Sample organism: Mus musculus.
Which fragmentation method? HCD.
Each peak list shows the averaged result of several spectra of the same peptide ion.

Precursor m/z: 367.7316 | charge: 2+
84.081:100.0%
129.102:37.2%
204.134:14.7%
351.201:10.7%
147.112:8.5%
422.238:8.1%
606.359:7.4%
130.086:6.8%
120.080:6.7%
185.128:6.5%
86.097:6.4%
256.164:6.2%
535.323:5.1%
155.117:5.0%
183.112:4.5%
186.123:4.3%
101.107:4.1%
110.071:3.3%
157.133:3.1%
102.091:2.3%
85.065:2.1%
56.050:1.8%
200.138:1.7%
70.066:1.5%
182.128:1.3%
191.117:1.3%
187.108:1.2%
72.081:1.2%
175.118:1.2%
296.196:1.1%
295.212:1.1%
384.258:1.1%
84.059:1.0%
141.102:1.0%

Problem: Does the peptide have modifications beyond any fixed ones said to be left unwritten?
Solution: Negative.

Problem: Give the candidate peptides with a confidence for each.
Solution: KAIAFGK
Reliability: firm, 99%

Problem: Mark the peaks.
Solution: 84.081 (imm K-NH3); 86.097 (imm L/I); 101.107 (a1); 120.080 (imm F); 129.102 (y1-H2O); 130.086 (y1-NH3); 147.112 (y1); 182.128 (b2-H2O); 183.112 (b2-NH3); 186.123 (y2-H2O); 187.108 (y2-NH3); 200.138 (b2); 204.134 (y2); 256.164 (int. AIA); 295.212 (b3-H2O); 296.196 (b3-NH3); 351.201 (y3); 384.258 (b4); 422.238 (y4); 535.323 (y5); 606.359 (y6)

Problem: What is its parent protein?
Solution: Pleckstrin homology domain-containing family A member 6 (Plekha6, Q7TQG1), residues 41 to 47.

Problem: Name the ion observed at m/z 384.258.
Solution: The m/z 384.258 peak is b4, meaning the first 4 residues (KAIA), charge 1+.

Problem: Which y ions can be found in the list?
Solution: y1, y2, y3, y4, y5 and y6.

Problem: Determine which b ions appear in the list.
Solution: b2 and b4.